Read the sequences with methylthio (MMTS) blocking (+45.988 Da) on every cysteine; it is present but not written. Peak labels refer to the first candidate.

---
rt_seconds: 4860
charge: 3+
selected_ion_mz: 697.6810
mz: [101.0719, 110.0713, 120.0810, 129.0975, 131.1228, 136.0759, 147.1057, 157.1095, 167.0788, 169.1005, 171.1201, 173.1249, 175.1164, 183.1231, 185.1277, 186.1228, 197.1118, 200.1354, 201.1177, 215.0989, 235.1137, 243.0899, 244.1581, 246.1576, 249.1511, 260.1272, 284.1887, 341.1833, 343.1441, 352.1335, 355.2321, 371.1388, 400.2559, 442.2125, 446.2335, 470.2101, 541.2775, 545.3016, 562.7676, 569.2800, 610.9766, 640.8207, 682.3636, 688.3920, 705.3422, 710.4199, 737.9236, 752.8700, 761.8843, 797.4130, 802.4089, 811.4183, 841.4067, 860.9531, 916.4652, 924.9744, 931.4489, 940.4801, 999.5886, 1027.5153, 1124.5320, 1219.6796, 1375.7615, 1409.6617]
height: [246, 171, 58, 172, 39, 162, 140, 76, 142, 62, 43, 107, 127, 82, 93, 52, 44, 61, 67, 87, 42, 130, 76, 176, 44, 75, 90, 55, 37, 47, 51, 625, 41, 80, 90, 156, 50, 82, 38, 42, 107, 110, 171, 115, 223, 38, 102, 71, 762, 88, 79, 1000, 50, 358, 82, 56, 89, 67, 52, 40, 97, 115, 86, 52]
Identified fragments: {"y1 +R": 175.12, "y2 +A": 246.16, "y4 +AE": 446.23, "y5 +V": 545.30, "y10": 1124.53, "y10 2+": 562.77, "y11 2+ +R": 640.82, "y13 2+ +LE": 761.88, "y14 2+ +V": 811.42, "y15 2+ +V": 860.95, "y16 2+ +Q": 924.97, "b3 +(pyro)-QMQ": 371.14, "b4 +V": 470.21, "b5 +V": 569.28, "b6 +L": 682.36, "b12": 1409.66, "b12 2+": 705.34, "y1-H2O": 157.11, "y13-H2O 2+": 752.87, "y14-H2O 2+": 802.41, "y16-NH3 2+": 916.47, "a3": 343.14, "a4": 442.21, "a5": 541.28, "immonium Q": 101.07, "immonium H": 110.07}
First choice: (pyro)-QMQVVLERPETDHVAEAR
Probability correct: 0.99
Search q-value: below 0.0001; Protein match: Fibrinogen alpha chain (FGA, P14448); Protein positions: 257-274; Measured neutral mass: 2090.021 Da; Order not fixed by the main ion series: Q1-M2, P9-D12, A15-E16

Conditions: Source species: Gallus gallus. Sample details: strain: specific-pathogen-free White Leghorn; material: spleen; time: 4 days post-infection. The enzyme used for digestion was trypsin. The instrument used was Q Exactive.